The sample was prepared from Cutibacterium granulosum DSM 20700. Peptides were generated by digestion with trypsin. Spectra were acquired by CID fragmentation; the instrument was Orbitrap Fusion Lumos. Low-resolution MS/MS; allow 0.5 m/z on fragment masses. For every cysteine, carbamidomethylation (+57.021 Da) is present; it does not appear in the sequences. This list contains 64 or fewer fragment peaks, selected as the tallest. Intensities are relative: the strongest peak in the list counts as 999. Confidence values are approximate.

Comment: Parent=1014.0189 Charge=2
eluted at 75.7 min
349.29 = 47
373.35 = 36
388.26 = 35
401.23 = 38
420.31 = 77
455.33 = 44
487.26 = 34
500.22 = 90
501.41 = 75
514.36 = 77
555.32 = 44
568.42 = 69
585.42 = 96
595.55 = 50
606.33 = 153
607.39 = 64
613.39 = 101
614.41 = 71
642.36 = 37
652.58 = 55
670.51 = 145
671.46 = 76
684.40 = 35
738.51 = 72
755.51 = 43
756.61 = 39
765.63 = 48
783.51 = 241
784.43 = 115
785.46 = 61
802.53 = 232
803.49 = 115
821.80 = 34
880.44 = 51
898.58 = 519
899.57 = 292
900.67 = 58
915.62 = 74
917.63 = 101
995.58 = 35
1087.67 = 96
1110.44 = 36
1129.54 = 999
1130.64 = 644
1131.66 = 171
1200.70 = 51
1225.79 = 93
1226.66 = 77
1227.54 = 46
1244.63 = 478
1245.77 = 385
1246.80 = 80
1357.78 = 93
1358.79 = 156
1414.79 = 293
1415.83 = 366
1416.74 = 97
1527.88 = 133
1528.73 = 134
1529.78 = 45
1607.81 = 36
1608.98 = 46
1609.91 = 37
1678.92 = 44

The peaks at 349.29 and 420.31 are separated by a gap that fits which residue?
They sit 71.02 apart, and that matches alanine (A) (residue mass 71.04).

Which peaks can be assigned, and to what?
- y3, 349.29
- y4, 420.31
- y5, 606.33
- y7, 802.53
- y8, 917.63
- y10, 1129.54
- y11, 1244.63
- y12, 1357.78
- y13, 1414.79
- y14, 1527.88
- b4, 401.23
- b5, 500.22
- b6, 613.39
- b7, 670.51
- b8, 783.51
- b9, 898.58
- b10, 995.58
- b12, 1225.79
- b15, 1607.81
- b16, 1678.92
- y15-H2O, 1608.98
- b6-H2O, 595.55
- b7-H2O, 652.58
- b8-H2O, 765.63
- a4, 373.35
- a6, 585.42
- y5 isotope, 607.39
- b7 isotope, 671.46
- b8 isotope, 784.43
- y7 isotope, 803.49
- y10 isotope, 1130.64
- y11 isotope, 1245.77
- y14 isotope, 1528.73

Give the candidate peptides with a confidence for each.
VMLGVLGLDPDDPVWASSR
Estimated probability: 0.99
Runners-up: -

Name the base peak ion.
m/z 1129.54: y10, the last 10 residues (PDDPVWASSR), charge 1+.

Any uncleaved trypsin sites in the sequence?
None present.